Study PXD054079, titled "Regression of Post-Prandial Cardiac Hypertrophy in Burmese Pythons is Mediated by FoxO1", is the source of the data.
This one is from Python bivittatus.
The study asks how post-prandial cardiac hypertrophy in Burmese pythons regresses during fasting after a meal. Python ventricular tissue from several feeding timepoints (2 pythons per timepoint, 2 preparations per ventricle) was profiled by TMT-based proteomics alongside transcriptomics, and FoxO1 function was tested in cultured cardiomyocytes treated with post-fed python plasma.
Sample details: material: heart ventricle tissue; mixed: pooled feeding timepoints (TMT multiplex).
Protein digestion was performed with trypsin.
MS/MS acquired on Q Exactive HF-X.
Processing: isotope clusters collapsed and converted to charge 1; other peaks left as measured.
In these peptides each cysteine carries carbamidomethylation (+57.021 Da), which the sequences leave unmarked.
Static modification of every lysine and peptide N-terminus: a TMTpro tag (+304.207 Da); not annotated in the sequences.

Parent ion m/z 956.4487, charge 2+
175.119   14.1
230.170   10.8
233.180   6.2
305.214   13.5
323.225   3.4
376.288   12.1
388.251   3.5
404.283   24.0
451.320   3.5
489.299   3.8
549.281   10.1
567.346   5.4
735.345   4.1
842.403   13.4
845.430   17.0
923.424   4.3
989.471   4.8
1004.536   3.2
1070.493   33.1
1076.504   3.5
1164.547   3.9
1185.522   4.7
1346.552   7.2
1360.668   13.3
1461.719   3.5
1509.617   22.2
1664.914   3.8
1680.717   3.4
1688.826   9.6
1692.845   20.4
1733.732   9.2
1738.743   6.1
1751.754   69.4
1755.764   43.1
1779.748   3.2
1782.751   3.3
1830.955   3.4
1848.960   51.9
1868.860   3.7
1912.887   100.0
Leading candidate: VYCDFSTGETCIR (99%)
Modified residues: only the fixed ones
Elemental formula: C75[13C]7H127N19[15N]2O27S2
Calculated monoisotopic mass: 1910.8827 Da
Precursor mass error: +0.1 ppm
Bonds covered: 9 of 12
Protein match: Collagen alpha-2(I) chain isoform X1 (COL1A2, A0A9F2Q3R5)
Protein positions: 1188-1200
Taxon: Python bivittatus
Precursor neutral mass: 1910.883 Da
Order not fixed by the main ion series: G8-E9, T10-I12
Marked peaks:
175.119  y1
305.214  intact tag
376.288  a1
404.283  b1
549.281  y4
567.346  b2
735.345  y6
842.403  b4
923.424  y8
989.471  b5
1070.493  y9
1076.504  b6
1185.522  y10